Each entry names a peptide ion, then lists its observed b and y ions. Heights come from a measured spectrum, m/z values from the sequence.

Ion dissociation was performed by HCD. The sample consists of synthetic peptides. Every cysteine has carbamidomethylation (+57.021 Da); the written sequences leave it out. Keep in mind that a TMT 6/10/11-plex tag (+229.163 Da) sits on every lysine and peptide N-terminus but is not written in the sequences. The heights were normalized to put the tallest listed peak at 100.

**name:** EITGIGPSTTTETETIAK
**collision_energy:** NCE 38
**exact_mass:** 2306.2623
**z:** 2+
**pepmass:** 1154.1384
1) 359.213:100 <b1>
2) 376.276:52 <y1>
3) 447.313:51 <y2>
4) 472.297:47 <b2>
5) 560.397:16 <y3>
6) 573.345:33 <b3>
7) 630.366:86 <b4>
8) 661.445:20 <y4>
9) 743.450:36 <b5>
10) 790.487:8 <y5>
11) 800.472:24 <b6>
12) 891.535:11 <y6>
13) 984.556:4 <b8>
14) 1020.577:5 <y7>
15) 1085.604:2 <b9>
16) 1121.625:6 <y8>
17) 1186.652:3 <b10>
18) 1222.673:4 <y9>
19) 1287.699:1 <b11>
20) 1323.720:2 <y10>
21) 1410.753:2 <y11>
22) 1416.742:2 <b12>
23) 1507.805:4 <y12>
24) 1564.827:5 <y13>
//

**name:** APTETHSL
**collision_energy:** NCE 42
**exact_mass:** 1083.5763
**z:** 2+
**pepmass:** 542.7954
1) 110.071:100 <Imm-H>
2) 132.102:2 <y1>
3) 219.134:4 <y2>
4) 301.207:33 <b1>
5) 356.193:6 <y3>
6) 398.260:2 <b2>
7) 433.732:4 <b6^2>
8) 457.241:2 <y4>
9) 477.248:3 <b7^2>
10) 499.308:11 <b3>
11) 628.350:50 <b4>
12) 729.398:32 <b5>
//

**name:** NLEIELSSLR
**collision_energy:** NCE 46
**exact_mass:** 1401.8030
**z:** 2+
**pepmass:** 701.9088
1) 175.119:69 <y1>
2) 288.203:9 <y2>
3) 344.213:58 <b1>
4) 375.235:7 <y3>
5) 457.297:31 <b2>
6) 462.267:8 <y4>
7) 575.351:23 <y5>
8) 586.340:100 <b3>
9) 699.424:35 <b4>
10) 704.394:6 <y6>
11) 817.478:14 <y7>
12) 828.466:45 <b5>
13) 941.551:6 <b6>
14) 946.520:5 <y8>
15) 1028.583:2 <b7>
16) 1059.604:4 <y9>
//